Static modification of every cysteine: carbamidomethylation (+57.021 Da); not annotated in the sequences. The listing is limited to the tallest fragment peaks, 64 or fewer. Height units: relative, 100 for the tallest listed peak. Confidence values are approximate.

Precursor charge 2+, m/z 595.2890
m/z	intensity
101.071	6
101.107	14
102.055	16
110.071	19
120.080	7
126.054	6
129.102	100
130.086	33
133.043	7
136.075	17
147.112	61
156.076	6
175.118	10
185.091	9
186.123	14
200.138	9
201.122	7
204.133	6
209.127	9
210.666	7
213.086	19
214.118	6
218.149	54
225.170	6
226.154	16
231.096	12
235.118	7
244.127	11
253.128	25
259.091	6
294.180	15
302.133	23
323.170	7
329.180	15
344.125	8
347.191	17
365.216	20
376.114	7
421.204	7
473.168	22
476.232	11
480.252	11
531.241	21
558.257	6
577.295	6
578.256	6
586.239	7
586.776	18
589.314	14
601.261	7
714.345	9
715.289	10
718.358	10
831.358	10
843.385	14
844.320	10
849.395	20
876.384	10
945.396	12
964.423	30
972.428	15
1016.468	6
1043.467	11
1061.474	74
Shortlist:
- KPDMELEEAK (99%)
Modifications: none
Elemental formula: C50H84N12O19S
Calculated monoisotopic mass: 1188.5696 Da
Mass error: -5.2 ppm
Explained intensity: 69%
Cleavages seen: 9 of 9
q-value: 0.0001
Precursor neutral mass: 1188.563 Da
Peptide ends: one end was not made by the enzyme
Annotation:
- 101.107: a1
- 102.055: E immonium
- 129.102: y1-18
- 130.086: y1-17
- 147.112: y1
- 185.091: internal PD-28
- 200.138: y2-18
- 201.122: y2-17
- 209.127: b2-17
- 213.086: internal PD
- 218.149: y2
- 226.154: b2
- 231.096: internal EE-28
- 259.091: internal EE
- 323.170: b3-18
- 329.180: y3-18
- 344.125: internal PDM
- 347.191: y3
- 376.114: internal DME
- 473.168: internal PDME
- 476.232: y4
- 531.241: y9^2
- 586.776: precursor-17^2
- 589.314: y5
- 601.261: b5
- 714.345: b6
- 715.289: internal PDMELE
- 718.358: y6
- 843.385: b7
- 849.395: y7
- 964.423: y8
- 972.428: b8
- 1043.467: b9
- 1061.474: y9

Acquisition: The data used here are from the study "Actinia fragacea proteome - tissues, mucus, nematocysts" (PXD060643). Sample origin: Actinia fragacea. Recorded for this sample: extract: SDT buffer protein extract, trypsin digest. The proteins had been digested by trypsin. The peptide ions were fragmented by HCD; the mass spectrometer was Q Exactive HF.